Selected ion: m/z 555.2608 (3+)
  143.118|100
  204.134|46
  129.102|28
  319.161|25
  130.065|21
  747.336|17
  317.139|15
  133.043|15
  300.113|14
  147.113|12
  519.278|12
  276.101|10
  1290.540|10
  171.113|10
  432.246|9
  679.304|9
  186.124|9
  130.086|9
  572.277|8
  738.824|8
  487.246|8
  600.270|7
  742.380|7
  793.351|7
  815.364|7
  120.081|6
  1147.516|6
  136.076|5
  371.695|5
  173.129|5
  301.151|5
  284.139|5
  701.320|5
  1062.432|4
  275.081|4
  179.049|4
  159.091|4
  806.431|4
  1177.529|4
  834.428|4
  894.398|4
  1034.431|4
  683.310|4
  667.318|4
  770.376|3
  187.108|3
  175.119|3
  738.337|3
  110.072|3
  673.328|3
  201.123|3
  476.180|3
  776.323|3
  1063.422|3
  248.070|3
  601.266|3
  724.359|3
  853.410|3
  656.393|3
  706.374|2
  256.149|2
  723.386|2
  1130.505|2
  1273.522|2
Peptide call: GIC[Carbamidomethyl]RPWTNC[Carbamidomethyl]SLDGK 99%
Modifications: carbamidomethylation on C3 and carbamidomethylation on C9 | Mass error: -0.0 ppm | Share of listed intensity explained: 72% | Cleavages seen: 11 of 13 | Observed mass: 1662.761 Da
Ion assignments: 147.113 y1 | 204.134 y2 | 319.161 y3 | 432.246 y4 | 519.278 y5 | 679.304 y6 | 793.351 y7 | 894.398 y8 | 1177.529 y10 | 667.318 y11(2+) | 747.336 y12(2+) | 171.113 b2 | 487.246 b4 | 770.376 b6 | 129.102 y1-H2O | 130.086 y1-NH3 | 186.124 y2-H2O | 187.108 y2-NH3 | 301.151 y3-H2O | 776.323 y7-NH3 | 738.824 y12-NH3(2+) | 284.139 b5-NH3(2+) | 853.410 b7-H2O | 143.118 a2 | 742.380 a6 | 173.129 int(SL-CO) | 201.123 int(SL) | 248.070 int(C[Carbamidomethyl]S) | 275.081 int(NC[Carbamidomethyl]) | 317.139 int(C[Carbamidomethyl]R) | 476.180 int(C[Carbamidomethyl]SLD) | 600.270 int(C[Carbamidomethyl]RPW) | 133.043 immonium C(cam) | 159.091 immonium W

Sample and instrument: The fragmentation method was HCD. No biological sample was used; the peptides were synthesised.